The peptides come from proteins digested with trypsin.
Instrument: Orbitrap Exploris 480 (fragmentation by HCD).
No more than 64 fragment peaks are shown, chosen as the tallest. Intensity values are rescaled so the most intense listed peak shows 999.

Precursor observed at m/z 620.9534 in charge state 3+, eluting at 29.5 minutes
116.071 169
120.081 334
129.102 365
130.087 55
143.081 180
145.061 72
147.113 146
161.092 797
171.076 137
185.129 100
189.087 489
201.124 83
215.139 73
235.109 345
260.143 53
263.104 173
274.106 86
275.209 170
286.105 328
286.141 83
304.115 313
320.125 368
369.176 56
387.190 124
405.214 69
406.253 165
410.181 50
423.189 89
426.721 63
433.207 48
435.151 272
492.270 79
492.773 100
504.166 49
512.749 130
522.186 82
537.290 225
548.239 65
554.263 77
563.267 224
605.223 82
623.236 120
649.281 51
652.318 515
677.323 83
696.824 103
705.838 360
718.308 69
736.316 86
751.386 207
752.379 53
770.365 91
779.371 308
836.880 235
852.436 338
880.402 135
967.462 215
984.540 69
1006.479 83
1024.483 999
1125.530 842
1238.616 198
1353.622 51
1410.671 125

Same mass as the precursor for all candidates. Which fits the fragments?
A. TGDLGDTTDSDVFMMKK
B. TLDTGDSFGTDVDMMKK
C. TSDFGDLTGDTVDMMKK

The answer is C, TSDFGDLTGDTVDMMKK.

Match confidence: firm, 99%
Ion assignments:
m/z 147.113: y(1)
m/z 275.209: y(2)
m/z 406.253: y(3)
m/z 537.290: y(4)
m/z 652.318: y(5)
m/z 751.386: y(6)
m/z 852.436: y(7)
m/z 426.721: y(7)++
m/z 967.462: y(8)
m/z 1024.483: y(9)
m/z 512.749: y(9)++
m/z 1125.530: y(10)
m/z 563.267: y(10)++
m/z 1238.616: y(11)
m/z 677.323: y(12)++
m/z 1410.671: y(13)
m/z 705.838: y(13)++
m/z 779.371: y(14)++
m/z 836.880: y(15)++
m/z 880.402: y(16)++
m/z 189.087: b(2)
m/z 304.115: b(3)
m/z 623.236: b(6)
m/z 736.316: b(7)
m/z 129.102: y(1)-H2O
m/z 130.087: y(1)-NH3
m/z 1006.479: y(9)-H2O
m/z 554.263: y(10)-H2O++
m/z 770.365: y(14)-H2O++
m/z 171.076: b(2)-H2O
m/z 286.105: b(3)-H2O
m/z 605.223: b(6)-H2O
m/z 718.308: b(7)-H2O
m/z 161.092: a(2)
m/z 201.124: int TV
m/z 215.139: int LT
m/z 235.109: int DF-CO
m/z 260.143: int MK
m/z 263.104: int DF
m/z 274.106: int TGD
m/z 286.141: int GDL
m/z 320.125: int DFG
m/z 387.190: int GDLT
m/z 433.207: int FGDL
m/z 435.151: int DFGD
m/z 120.081: F immonium